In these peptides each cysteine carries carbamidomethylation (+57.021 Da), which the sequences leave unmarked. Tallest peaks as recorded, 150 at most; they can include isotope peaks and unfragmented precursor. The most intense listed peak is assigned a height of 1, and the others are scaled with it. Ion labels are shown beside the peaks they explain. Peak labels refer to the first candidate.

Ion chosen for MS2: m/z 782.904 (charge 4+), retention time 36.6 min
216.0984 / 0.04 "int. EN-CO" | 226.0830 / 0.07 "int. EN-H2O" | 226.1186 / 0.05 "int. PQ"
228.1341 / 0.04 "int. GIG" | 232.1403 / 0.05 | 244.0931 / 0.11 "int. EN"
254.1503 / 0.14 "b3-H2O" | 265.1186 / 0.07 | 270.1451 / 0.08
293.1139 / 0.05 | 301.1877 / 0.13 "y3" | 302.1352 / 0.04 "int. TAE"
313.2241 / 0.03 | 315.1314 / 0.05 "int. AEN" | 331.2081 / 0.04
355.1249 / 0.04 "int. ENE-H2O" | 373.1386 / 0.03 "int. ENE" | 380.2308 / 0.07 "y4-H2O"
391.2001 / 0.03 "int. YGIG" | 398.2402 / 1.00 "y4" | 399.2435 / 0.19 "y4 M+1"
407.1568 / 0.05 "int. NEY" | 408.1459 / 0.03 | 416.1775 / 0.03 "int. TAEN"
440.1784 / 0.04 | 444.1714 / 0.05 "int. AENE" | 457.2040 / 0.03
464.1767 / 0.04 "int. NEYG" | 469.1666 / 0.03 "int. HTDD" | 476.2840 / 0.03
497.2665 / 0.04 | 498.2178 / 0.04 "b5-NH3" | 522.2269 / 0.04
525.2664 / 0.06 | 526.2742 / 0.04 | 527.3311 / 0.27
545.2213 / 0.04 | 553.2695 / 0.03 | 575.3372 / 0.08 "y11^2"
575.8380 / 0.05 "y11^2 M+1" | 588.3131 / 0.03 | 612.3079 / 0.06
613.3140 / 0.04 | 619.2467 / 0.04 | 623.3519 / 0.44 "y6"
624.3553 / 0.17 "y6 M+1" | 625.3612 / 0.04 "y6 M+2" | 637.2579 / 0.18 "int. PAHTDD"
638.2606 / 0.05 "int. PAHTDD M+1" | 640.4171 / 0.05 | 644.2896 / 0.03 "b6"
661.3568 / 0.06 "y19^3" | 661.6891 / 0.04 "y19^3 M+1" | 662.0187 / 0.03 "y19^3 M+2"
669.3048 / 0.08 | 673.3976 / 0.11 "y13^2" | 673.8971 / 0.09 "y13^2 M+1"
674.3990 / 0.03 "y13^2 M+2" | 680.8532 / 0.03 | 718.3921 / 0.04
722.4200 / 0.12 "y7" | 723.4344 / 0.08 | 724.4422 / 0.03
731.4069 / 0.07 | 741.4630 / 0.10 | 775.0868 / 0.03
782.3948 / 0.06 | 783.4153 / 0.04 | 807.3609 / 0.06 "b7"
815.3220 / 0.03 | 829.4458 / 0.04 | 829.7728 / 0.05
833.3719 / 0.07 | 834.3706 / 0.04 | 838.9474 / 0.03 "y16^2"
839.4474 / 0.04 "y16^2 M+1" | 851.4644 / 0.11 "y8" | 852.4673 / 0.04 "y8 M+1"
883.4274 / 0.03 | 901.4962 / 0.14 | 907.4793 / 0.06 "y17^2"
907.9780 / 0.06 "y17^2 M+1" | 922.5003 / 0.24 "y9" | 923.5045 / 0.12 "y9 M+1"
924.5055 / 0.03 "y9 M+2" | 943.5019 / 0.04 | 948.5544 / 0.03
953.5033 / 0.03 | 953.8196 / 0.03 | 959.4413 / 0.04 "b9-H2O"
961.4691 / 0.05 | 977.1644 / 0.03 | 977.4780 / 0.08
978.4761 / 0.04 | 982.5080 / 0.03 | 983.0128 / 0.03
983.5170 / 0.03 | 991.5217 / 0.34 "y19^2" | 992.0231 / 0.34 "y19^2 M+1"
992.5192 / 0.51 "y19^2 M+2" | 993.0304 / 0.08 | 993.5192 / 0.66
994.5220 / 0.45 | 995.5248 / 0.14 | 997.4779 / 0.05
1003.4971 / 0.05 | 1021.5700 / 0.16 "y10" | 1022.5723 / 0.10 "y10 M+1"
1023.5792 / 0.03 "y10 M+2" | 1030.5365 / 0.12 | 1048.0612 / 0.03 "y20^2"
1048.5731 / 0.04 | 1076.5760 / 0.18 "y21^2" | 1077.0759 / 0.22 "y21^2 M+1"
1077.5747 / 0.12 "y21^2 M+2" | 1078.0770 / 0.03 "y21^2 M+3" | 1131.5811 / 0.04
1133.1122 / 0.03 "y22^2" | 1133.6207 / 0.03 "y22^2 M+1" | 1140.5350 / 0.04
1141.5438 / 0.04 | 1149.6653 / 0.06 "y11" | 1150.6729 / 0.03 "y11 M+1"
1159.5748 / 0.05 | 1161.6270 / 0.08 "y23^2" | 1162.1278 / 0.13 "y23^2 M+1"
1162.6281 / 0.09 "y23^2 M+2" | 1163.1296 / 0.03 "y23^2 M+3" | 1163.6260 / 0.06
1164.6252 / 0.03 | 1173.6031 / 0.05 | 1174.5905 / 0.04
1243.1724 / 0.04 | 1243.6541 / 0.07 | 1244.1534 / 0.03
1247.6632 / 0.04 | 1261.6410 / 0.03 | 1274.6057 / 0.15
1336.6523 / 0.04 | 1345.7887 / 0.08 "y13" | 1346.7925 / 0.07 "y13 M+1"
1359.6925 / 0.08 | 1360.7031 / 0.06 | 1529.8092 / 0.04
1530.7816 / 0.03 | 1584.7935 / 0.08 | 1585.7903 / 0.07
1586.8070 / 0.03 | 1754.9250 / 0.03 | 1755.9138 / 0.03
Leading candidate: VTAENEYGIGLPAHTDDPVKVAEVPQPPGK (near certain, 99%)
Mods: none | Chemical formula: C139H218N36O46 | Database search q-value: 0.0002 | Neutral mass: 3127.587 Da
Looks chimeric with: YEDEECTLPVVGR, charge 2, m/z 783.86; its peaks: y2 at 232.1403 | b2 at 293.1139 | y3 at 331.2081 | y5 at 527.3311 | y6 at 640.4171 | y7 at 741.4630 | y8 at 901.4962 | y9 at 1030.5365 | y10 at 1159.5748 | y11 at 1274.6057

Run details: The sample comes from Sus scrofa domesticus. Sample details: material: decellularized heart extracellular matrix hydrogel. Proteins were subjected to digestion with trypsin. MS2 spectra: HCD, acquired on Q Exactive HF.